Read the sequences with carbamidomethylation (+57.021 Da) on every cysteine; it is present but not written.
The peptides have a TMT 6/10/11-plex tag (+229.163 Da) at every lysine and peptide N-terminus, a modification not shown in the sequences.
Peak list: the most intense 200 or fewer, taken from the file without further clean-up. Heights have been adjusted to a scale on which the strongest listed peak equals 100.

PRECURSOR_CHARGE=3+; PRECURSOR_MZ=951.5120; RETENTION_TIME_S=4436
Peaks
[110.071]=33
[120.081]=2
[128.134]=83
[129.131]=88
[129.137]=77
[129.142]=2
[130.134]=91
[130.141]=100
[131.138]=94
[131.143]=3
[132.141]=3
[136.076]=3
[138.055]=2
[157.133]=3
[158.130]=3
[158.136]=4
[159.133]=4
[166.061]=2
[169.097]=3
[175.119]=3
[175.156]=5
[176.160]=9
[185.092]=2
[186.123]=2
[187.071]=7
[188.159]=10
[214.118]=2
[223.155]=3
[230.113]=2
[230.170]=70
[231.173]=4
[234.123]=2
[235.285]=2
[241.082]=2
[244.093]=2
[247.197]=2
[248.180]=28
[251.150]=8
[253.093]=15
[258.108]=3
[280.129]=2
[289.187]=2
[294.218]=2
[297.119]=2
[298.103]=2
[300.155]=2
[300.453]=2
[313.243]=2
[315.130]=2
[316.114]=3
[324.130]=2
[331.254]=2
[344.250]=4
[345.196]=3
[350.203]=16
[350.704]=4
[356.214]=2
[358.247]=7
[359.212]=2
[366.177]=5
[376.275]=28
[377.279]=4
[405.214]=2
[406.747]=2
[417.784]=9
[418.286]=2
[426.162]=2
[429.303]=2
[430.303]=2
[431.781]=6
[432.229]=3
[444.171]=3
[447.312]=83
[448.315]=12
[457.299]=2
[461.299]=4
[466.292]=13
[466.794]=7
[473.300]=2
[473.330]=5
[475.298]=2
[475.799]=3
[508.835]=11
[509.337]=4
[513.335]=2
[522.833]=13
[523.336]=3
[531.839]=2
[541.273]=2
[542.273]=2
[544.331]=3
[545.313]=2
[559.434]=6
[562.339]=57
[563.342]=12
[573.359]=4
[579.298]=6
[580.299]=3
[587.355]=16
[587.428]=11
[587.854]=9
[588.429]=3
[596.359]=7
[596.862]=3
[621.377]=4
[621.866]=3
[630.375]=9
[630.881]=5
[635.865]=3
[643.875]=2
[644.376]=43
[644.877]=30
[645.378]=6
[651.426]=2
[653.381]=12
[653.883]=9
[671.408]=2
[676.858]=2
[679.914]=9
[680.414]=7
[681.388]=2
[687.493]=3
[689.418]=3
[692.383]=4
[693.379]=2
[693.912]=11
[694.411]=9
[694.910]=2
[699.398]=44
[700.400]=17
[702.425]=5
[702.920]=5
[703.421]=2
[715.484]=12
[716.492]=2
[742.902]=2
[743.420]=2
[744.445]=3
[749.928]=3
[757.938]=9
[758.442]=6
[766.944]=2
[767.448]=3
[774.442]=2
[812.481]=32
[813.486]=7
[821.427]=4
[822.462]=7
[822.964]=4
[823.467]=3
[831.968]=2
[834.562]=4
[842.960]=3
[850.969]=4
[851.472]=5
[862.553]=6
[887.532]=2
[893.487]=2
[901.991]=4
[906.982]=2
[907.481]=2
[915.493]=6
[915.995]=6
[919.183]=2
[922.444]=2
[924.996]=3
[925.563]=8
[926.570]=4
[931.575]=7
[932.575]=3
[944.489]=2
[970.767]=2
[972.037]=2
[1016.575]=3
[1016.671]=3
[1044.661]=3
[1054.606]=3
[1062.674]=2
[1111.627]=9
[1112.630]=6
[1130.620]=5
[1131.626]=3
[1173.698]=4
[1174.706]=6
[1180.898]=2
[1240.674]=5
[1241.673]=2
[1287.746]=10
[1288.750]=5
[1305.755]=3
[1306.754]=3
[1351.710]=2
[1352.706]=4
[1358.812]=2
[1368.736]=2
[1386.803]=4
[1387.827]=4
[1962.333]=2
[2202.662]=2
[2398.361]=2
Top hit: KQFS(ph)LENVQEGEILHDAK (confidence 99%)
Chemical formula: C115[13C]12H206N28[15N]3O40P
Matched intensity: 80%
Cleavages seen: 13 of 17
Species: Homo sapiens
Neutral mass: 2851.514 Da
Residues the ladder does not order: S4-V8
Peak annotations: [(130.14, "reporter ion"), (131.14, "reporter ion"), (130.13, "reporter ion"), (129.13, "reporter ion"), (128.13, "reporter ion"), (447.31, "y2"), (129.14, "reporter ion"), (230.17, "tag ion"), (562.34, "y3"), (699.40, "y4"), (644.38, "b7-98(2+)"), (110.07, "imm. H"), (812.48, "y5"), (644.88, "b7-98(2+) iso1"), (376.28, "y1"), (700.40, "y4 iso1"), (350.20, "y4(2+)"), (587.36, "b6-98(2+)"), (253.09, "int HD"), (522.83, "b5-98(2+)"), (466.29, "b4-98(2+)"), (715.48, "b2"), (448.32, "y2 iso1"), (563.34, "y3 iso1"), (693.91, "b8-98(2+)"), (587.43, "b1"), (1287.75, "b7-98"), (587.85, "b6-98(2+) iso1"), (757.94, "b9-98(2+)"), (694.41, "b8-98(2+) iso1"), (1111.63, "y8"), (251.15, "int LH"), (925.56, "y6"), (358.25, "b2(2+)"), (187.07, "int EG"), (822.46, "b10-98(2+)"), (466.79, "b4-98(2+) iso1"), (813.49, "y5 iso1"), (931.58, "b4-98"), (915.49, "b12-98(2+)"), (1112.63, "y8 iso1"), (1174.71, "b6-98 iso1"), (431.78, "b3(2+)"), (916.00, "b12-98(2+) iso1"), (758.44, "b9-98(2+) iso1"), (559.43, "a1"), (862.55, "b3"), (645.38, "b7-98(2+) iso2"), (1240.67, "y9"), (366.18, "int LHD"), (1288.75, "b7-98 iso1"), (851.47, "b11-98(2+) iso1"), (231.17, "tag ion iso1"), (377.28, "y1 iso1"), (822.96, "b10-98(2+) iso1"), (350.70, "y4(2+) iso1"), (834.56, "a3"), (850.97, "b11-98(2+)"), (1173.70, "b6-98"), (1352.71, "y10-17 iso1"), (926.57, "y6 iso1"), (1386.80, "b8-98"), (131.14, "reporter ion"), (316.11, "int EGE"), (223.16, "int LH-28"), (588.43, "b1 iso1"), (932.58, "b4-98 iso1"), (544.33, "y3-18"), (523.34, "b5-98(2+) iso1"), (132.14, "reporter ion iso1"), (258.11, "int QE"), (687.49, "a2"), (1054.61, "y7"), (823.47, "b10-98(2+) iso2"), (1044.66, "b5-98"), (444.17, "int QEGE"), (716.49, "b2 iso1"), (120.08, "imm. F"), (1351.71, "y10-17"), (742.90, "b8(2+)"), (694.91, "b8-98(2+) iso2"), (972.04, "b13-98(2+)"), (294.22, "b1(2+)"), (230.11, "int QE-28"), (1368.74, "y10"), (315.13, "int QEG"), (324.13, "int HDA"), (298.10, "int EGE-18"), (300.16, "int GEI"), (186.12, "int NV-28"), (429.30, "y2-18"), (129.14, "reporter ion"), (244.09, "int EN"), (1241.67, "y9 iso1"), (297.12, "int QEG-18"), (545.31, "y3-17"), (214.12, "int NV"), (681.39, "y4-18"), (406.75, "y5(2+)")]

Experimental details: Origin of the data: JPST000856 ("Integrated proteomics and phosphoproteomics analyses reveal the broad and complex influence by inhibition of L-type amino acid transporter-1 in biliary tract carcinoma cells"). Taxon: Homo sapiens. Recorded for this sample: strain: KKU-213; material: biliary tract cancer cells; extract: IMAC phosphopeptide enrichment. Protein digestion was performed with trypsin. Source instrument: Q Exactive.